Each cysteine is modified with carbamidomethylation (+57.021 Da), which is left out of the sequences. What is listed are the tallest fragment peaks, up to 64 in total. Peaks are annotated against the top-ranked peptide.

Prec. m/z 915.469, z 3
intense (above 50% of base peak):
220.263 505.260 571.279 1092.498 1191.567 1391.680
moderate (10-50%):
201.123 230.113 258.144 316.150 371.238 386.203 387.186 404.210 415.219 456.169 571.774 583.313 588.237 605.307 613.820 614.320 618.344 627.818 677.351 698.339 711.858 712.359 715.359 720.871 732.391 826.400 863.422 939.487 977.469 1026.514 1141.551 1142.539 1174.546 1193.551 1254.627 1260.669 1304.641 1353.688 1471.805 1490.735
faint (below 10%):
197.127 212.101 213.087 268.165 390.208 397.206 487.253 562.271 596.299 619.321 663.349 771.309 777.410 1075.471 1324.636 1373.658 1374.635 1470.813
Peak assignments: 404.210 (y(3)) | 505.260 (y(4)) | 618.344 (y(5)) | 732.391 (y(6)) | 863.422 (y(7)) | 977.469 (y(8)) | 1092.498 (y(9)) | 1191.567 (y(10)) | 596.299 (y(10)^2) | 1304.641 (y(11)) | 1391.680 (y(12)) | 1490.735 (y(13)) | 371.238 (b(3)) | 583.313 (b(5)) | 698.339 (b(6)) | 826.400 (b(7)) | 939.487 (b(8)) | 1026.514 (b(9)) | 1141.551 (b(10)) | 571.279 (b(10)^2) | 1254.627 (b(11)) | 627.818 (b(11)^2) | 1353.688 (b(12)) | 677.351 (b(12)^2) | 720.871 (b(13)^2) | 777.410 (b(14)^2) | 258.144 (y(2)-H2O) | 386.203 (y(3)-H2O) | 387.186 (y(3)-NH3) | 487.253 (y(4)-H2O) | 715.359 (y(6)-NH3) | 1075.471 (y(9)-NH3) | 1174.546 (y(10)-NH3) | 1373.658 (y(12)-H2O) | 1374.635 (y(12)-NH3) | 562.271 (b(10)-H2O^2) | 711.858 (b(13)-H2O^2) | 712.359 (b(13)-NH3^2) | 201.123 (internal IS) | 212.101 (internal NP) | 213.087 (internal PD) | 230.113 (internal TQ) | 316.150 (internal ISD) | 415.219 (internal SDLV) | 456.169 (internal PDDQ)
Possible identities:
1. KKNPDDQISDLVSLVDNMNITQEK 99%
Mods: none; Explained intensity: 76%; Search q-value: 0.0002; Residues the ladder does not order: K1-N3, P4-D5, Q22-K24

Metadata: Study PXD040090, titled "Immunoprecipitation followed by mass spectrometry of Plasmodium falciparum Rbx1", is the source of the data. Material from Plasmodium falciparum 3D7 was analysed. Experimental condition: genotype: episomal PfRbx1-myc expression; treatment: Myc-Trap immunoprecipitation; extract: anti-Myc immunoprecipitate eluate. Proteins were subjected to digestion with trypsin. Instrument: Q Exactive HF, HCD.